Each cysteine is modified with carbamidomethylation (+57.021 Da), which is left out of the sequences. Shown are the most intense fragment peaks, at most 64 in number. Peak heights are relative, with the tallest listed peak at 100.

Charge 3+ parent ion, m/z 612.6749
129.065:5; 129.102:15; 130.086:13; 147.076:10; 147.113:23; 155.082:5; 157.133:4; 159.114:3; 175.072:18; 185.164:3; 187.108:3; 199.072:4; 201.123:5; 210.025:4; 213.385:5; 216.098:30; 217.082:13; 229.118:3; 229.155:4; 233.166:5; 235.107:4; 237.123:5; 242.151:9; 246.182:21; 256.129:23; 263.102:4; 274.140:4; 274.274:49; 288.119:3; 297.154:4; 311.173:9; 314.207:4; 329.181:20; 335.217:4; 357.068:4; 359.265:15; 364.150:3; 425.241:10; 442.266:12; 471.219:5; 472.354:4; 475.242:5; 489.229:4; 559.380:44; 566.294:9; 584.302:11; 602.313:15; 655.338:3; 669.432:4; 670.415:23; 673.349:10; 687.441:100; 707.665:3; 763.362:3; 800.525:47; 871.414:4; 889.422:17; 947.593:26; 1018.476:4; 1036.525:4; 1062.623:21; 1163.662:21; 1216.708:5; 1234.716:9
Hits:
#1 SSVSQLATDFIQSLLVK	99%
Formula: C82H138N20O27; Calculated mass: 1835.0040 Da; Precursor mass error: -0.6 ppm; Bond coverage: 14 of 16; Protein: Serine/threonine-protein kinase 17B (STK17B, O94768); Position in protein: 260-276; Protein's organism: Homo sapiens; Measured neutral mass: 1835.003 Da
Marked peaks: 129.102 [y1-H2O+], 130.086 [y1-NH3+], 147.076 [a2+], 147.113 [y1+], 159.114 [internal SV-CO], 175.072 [b2+], 187.108 [internal SV], 199.072 [internal TD-H2O], 201.123 [internal SL], 216.098 [internal SQ], 217.082 [internal TD], 229.155 [y2-NH3+], 235.107 [internal DF-CO], 242.151 [internal QL], 246.182 [y2+], 256.129 [b3-H2O+], 263.102 [internal DF], 274.140 [b3+], 288.119 [internal ATD], 311.173 [internal SQL-H2O], 314.207 [internal SLL], 329.181 [internal SQL], 335.217 [y6-H2O++], 359.265 [y3+], 364.150 [internal TDF], 442.266 [internal IQSL], 471.219 [b5-H2O+], 472.354 [y4+], 489.229 [b5+], 559.380 [y5+], 584.302 [b6-H2O+], 602.313 [b6+], 655.338 [b7-H2O+], 669.432 [y6-H2O+], 670.415 [y6-NH3+], 673.349 [b7+], 687.441 [y6+], 800.525 [y7+], 871.414 [b9-H2O+], 889.422 [b9+], 947.593 [y8+], 1018.476 [b10-H2O+], 1062.623 [y9+], 1163.662 [y10+], 1216.708 [y11-H2O+], 1234.716 [y11+]

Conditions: Taxon: Homo sapiens. Frozen tissue, N-glycan release, ethanol protein precipitation; urea denaturation, DTT/IAA, Lys-C/trypsin digestion, C18 desalting; nanoAcquity UHPLC with Q Exactive Plus, data-dependent acquisition (top 15), label-free, technical triplicates. Experimental condition: material: lung tissue; clinical group: lung adenocarcinoma tumor; method: nanoLC-MS/MS, Q Exactive Plus, data-dependent, label-free. The fragments were produced by HCD.